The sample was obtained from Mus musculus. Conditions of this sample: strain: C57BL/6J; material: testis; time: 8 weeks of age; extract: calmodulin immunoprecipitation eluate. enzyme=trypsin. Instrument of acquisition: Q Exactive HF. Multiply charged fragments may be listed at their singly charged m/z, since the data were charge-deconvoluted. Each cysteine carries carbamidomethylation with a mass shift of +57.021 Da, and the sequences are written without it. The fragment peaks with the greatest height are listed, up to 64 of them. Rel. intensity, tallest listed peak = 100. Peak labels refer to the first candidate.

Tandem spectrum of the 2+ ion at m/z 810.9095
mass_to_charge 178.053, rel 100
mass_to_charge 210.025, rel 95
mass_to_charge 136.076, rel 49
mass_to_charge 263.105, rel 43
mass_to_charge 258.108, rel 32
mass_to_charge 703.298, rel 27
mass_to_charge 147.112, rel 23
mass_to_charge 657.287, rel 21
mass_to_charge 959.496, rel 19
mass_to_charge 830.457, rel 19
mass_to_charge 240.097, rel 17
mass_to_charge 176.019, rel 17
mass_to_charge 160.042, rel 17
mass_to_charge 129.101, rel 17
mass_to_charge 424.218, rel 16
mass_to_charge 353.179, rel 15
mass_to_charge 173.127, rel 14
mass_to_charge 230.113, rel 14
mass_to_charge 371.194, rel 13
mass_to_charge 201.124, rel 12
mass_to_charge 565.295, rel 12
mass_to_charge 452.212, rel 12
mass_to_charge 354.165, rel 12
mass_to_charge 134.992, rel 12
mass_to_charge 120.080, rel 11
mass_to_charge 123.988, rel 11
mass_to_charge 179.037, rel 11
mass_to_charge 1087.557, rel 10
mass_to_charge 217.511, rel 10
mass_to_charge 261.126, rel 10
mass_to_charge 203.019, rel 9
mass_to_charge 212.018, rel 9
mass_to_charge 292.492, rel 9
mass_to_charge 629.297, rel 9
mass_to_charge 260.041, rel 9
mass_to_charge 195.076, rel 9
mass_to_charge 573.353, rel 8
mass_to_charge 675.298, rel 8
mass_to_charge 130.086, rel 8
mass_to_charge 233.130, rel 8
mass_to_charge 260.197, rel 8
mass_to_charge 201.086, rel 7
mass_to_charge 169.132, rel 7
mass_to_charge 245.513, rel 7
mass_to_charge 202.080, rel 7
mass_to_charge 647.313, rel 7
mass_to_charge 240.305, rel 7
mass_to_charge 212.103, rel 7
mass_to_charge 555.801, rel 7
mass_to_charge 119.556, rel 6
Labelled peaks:
- y1-H2O, 129.101
- y1-NH3, 130.086
- immonium Y, 136.076
- y1, 147.112
- a2, 230.113
- b2-H2O, 240.097
- b2, 258.108
- y2, 260.197
- b3-H2O, 353.179
- b3-NH3, 354.165
- b3, 371.194
- y5, 573.353
- y7, 830.457
- y8, 959.496
- y9, 1087.557
Matches: {"QELYQEEQAEIIK": "high"}
Mods: none
Chemical formula: C71H113N17O26
Matched intensity: 31%
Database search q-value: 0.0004
Residues whose order the peaks leave open: Q1-E2, E7-Q8, A9-I11